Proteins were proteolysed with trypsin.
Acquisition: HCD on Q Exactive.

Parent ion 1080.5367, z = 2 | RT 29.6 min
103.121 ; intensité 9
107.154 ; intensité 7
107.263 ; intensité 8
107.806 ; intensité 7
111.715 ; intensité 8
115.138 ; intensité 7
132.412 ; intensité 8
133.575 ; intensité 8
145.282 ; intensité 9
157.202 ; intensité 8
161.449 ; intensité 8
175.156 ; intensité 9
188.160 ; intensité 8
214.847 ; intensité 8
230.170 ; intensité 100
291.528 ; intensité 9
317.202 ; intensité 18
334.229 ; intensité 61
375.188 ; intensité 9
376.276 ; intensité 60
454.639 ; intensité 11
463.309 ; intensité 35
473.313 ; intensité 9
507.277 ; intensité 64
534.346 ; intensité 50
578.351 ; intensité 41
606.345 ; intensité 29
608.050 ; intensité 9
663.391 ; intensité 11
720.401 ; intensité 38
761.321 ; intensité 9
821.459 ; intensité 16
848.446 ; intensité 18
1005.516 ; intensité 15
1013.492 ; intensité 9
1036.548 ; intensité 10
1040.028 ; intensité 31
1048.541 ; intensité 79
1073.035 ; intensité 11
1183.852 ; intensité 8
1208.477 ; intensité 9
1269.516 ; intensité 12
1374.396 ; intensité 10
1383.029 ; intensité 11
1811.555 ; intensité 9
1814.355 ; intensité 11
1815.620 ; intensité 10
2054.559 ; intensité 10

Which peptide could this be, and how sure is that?
(+229.16)-SW(+3.99)VNQM(+15.99)ESQTGEASK(+229.16)
Certainty: 0.90

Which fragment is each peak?
230.17 (cleaved tag); 1048.54 (parent-CH4SO 2+); 507.28 (b_2); 376.28 (y_1); 534.35 (y_3); 578.35 (a_3); 463.31 (y_2); 606.35 (b_3); 317.20 (b_1); 848.45 (b_5); 821.46 (y_6); 663.39 (y_4); 1036.55 (y_8)

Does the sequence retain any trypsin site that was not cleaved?
No, none.